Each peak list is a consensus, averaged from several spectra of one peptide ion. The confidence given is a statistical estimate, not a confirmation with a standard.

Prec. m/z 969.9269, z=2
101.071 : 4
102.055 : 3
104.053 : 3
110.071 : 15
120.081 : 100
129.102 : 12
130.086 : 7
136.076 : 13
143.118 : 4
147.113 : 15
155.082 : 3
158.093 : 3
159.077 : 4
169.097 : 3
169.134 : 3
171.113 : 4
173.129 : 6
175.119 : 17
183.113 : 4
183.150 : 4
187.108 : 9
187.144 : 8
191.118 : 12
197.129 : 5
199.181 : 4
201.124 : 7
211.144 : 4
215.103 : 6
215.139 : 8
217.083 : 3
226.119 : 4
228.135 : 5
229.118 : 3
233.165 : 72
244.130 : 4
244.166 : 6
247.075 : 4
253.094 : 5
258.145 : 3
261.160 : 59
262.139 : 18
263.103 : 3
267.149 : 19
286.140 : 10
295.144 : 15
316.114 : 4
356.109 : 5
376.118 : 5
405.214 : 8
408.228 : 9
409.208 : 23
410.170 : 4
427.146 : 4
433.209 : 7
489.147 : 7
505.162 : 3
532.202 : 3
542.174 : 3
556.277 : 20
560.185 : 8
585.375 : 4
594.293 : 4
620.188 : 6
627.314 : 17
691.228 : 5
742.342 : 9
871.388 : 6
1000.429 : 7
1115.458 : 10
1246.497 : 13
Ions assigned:
m/z 147.113: y1
m/z 262.139: y2
m/z 409.208: y3
m/z 556.277: y4
m/z 627.314: y5
m/z 742.342: y6
m/z 871.388: y7
m/z 1000.429: y8
m/z 1115.458: y9
m/z 1246.497: y10
m/z 261.160: b2
m/z 408.228: b3
m/z 594.293: b5
m/z 129.102: y1-H2O
m/z 130.086: y1-NH3
m/z 244.130: y2-H2O
m/z 233.165: a2
m/z 187.108: int DV-CO
m/z 215.103: int DV
m/z 247.075: int MD
m/z 263.103: int FD
m/z 267.149: int FF-CO
m/z 286.140: int ADV
m/z 295.144: int FF
m/z 316.114: int EDA
m/z 376.118: int MDE
m/z 410.170: int FFD
m/z 433.209: int FADV
m/z 489.147: int DEED
m/z 505.162: int MDEE
m/z 102.055: imm E
m/z 104.053: imm M
m/z 120.081: imm F
Proposed peptides:
1. IFFADVMDEEDAFFDK, very high, 99%
Molecular formula: C90H123N17O29S; Source protein: Aldehyde dehydrogenase B (aldB, P37685); Location: 276-291; Taxon: Escherichia coli; Order not shown by the fragments: I1-F2, A4-D5

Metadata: Species: Escherichia coli. The fragmentation method was HCD.